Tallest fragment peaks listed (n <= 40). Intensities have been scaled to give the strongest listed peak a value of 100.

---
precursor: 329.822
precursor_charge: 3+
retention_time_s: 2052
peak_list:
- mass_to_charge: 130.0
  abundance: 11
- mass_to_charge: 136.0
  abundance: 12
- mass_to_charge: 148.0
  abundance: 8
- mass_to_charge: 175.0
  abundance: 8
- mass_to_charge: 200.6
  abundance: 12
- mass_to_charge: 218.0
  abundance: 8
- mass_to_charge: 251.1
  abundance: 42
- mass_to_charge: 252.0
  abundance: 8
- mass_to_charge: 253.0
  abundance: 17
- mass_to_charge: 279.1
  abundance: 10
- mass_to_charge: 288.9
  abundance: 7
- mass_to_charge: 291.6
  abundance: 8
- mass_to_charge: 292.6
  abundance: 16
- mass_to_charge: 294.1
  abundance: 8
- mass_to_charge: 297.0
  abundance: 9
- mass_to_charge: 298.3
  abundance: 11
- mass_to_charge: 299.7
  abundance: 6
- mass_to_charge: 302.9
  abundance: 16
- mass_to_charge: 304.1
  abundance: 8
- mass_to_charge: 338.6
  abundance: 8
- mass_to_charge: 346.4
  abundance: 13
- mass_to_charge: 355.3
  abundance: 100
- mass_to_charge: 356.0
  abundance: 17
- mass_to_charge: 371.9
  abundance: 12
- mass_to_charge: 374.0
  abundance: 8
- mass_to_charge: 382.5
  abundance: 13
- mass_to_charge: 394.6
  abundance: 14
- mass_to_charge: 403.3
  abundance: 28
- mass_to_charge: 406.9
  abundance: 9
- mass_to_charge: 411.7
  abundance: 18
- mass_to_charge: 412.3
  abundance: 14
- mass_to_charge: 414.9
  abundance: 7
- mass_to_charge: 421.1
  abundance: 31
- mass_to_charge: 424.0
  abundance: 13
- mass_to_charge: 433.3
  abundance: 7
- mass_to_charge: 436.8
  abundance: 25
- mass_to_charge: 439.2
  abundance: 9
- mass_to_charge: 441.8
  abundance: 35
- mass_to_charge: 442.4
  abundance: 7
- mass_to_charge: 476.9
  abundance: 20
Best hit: DYRNKYE, very high, 99%
Modifications: none
Calculated mass: 986.4458 Da
From protein: Keratin, type II cytoskeletal 1 (KRT1, P04264)
Taxon: Homo sapiens
Observed mass: 986.444 Da
Order not shown by the fragments: K5-Y6
Fragment assignments: 148.0 -> y(1) | 439.2 -> y(3) | 355.3 -> y(5)(2+) | 436.8 -> y(6)(2+) | 291.6 -> y(6)(3+) | 279.1 -> b(2) | 218.0 -> b(3)(2+) | 421.1 -> b(6)(2+) | 251.1 -> a(2) | 136.0 -> immonium Y

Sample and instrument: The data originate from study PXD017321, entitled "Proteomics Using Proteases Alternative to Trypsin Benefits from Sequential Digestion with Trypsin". This sample is of Schizosaccharomyces pombe OY26 origin. Sample conditions: strain: oy26; material: whole cell lysate; extract: in-gel digest with AspN. Proteolysis: Asp-N. Note that the data were acquired on LTQ Orbitrap Elite with CID fragmentation. The fragment scans are low resolution (about ±0.5 m/z).